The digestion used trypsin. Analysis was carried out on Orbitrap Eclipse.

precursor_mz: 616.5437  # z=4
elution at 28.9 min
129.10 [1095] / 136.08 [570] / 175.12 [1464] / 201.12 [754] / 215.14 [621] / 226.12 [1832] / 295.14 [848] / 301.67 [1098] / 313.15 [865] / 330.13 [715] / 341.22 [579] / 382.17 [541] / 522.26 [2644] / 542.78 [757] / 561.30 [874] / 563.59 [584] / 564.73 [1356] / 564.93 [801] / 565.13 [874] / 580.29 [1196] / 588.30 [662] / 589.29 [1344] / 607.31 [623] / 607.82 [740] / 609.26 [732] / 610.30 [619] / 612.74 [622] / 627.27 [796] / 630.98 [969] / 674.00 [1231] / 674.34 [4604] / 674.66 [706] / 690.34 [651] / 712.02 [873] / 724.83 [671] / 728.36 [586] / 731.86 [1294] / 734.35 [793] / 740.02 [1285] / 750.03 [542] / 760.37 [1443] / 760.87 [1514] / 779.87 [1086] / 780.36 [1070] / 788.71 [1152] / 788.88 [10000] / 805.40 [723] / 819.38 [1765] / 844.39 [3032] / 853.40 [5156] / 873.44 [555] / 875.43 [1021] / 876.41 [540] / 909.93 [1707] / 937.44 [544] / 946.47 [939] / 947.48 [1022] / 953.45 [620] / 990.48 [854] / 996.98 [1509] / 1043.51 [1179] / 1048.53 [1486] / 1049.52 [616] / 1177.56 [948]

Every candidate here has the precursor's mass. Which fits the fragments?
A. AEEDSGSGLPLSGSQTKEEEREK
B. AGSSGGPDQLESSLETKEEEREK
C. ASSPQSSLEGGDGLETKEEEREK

C, namely ASSPQSSLEGGDGLETKEEEREK.

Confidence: near certain, 99%
Fragment annotation:
129.10: y1-H2O
201.12: SL internal
226.12: PQ internal
295.14: SPQ-H2O internal
313.15: SPQ internal
561.30: y4
580.29: y9-H2O++
589.29: y9++
627.27: b7-H2O
674.34: y11++
690.34: y5
731.86: y12++
740.02: y20+++
760.37: y13++
760.87: y13++ isotope
779.87: y14-H2O++
780.36: y14-NH3++
788.88: y14++
819.38: y6
844.39: y15-H2O++
853.40: y15++
909.93: y16++
947.48: y7
953.45: y17++
996.98: y18++
1048.53: y8
1177.56: y9